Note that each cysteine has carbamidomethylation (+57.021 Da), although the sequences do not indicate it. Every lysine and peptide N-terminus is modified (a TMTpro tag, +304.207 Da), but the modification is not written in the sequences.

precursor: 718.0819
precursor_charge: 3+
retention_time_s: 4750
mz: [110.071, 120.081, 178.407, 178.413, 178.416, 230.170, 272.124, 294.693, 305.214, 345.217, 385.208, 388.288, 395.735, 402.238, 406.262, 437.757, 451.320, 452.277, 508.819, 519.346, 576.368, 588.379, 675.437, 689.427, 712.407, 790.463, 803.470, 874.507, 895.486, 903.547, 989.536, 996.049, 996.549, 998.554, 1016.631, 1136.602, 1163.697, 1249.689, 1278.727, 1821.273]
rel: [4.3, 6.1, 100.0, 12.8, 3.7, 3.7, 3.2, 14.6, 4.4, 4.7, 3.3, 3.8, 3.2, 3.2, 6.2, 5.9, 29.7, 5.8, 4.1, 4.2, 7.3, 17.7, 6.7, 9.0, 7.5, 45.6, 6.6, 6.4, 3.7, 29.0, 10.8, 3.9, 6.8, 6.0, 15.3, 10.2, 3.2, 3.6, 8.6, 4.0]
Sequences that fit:
* TLGVDILFDANTHK [very strong, 99%]
PTMs: only the fixed ones
Formula: C85[13C]14H160N20[15N]4O28
Calculated monoisotopic mass: 2151.2185 Da
Precursor error: +2.5 ppm
Matched intensity: 63%
Bond coverage: 13 of 13
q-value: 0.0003
From protein: Phagosome assembly factor 1 (PHAF1, Q9BSU1)
Location: 290-303
Taxon: Homo sapiens
Measured neutral mass: 2151.224 Da
Peptide ends: one end was not made by the enzyme
Annotation:
m/z 110.071: imm. H
m/z 120.081: imm. F
m/z 272.124: int(GVD)
m/z 294.693: y2^2
m/z 305.214: intact tag
m/z 345.217: y3^2
m/z 385.208: int(LGVD)
m/z 402.238: y4^2
m/z 406.262: b1
m/z 437.757: y5^2
m/z 451.320: y1
m/z 519.346: b2
m/z 576.368: b3
m/z 588.379: y2
m/z 675.437: b4
m/z 689.427: y3
m/z 712.407: p-NH3^3
m/z 790.463: b5
m/z 803.470: y4
m/z 874.507: y5
m/z 903.547: b6
m/z 989.536: y6
m/z 1016.631: b7
m/z 1136.602: y7
m/z 1163.697: b8
m/z 1249.689: y8
m/z 1278.727: b9

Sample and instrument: In terms of species, the sample is from Homo sapiens. Experimental condition: strain: HCT116; material: cell lysate; extract: soluble fraction after 48-58 °C heat gradient; multiplexed treatments: water control, O-acetyl-ADP-ribose, ADP-ribose, nicotinamide, NAD, AMP (1 mM each). Proteins were cut into peptides with trypsin. The fragmentation method was HCD, and the measurements were made on Orbitrap Fusion Lumos.